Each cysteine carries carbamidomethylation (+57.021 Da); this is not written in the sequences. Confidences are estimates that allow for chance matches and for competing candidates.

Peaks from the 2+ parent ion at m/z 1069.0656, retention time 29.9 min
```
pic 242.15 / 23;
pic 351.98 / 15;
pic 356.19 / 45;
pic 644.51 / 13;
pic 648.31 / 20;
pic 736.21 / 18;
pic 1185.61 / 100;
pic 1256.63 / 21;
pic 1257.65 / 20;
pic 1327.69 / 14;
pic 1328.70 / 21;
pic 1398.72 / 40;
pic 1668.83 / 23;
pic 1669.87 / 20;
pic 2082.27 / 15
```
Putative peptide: LQNIGGGVAAAPAGAAAVETAEAK
Reliability: fairly confident, 90%
Precursor error: -0.4 ppm
Bonds covered: 8 of 23
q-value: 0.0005
Stretches of unproven order: L1-Q2, G5-V8, P12-V18, E19-K24
What each peak is: {"b2": 242.15, "b3": 356.19, "y6": 648.31, "y13": 1185.61, "y14": 1256.63, "y15": 1327.69, "y15 iso1": 1328.70, "y16": 1398.72, "y20": 1668.83}

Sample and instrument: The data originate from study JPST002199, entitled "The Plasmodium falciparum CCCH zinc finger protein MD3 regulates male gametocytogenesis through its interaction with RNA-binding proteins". BioID proximity labelling in gametocytes, streptavidin enrichment of biotinylated proteins, then LC-MS/MS proteomics. Experimental condition: organism: Plasmodium falciparum. The proteins were cleaved with trypsin. The technique used to fragment the peptides was HCD.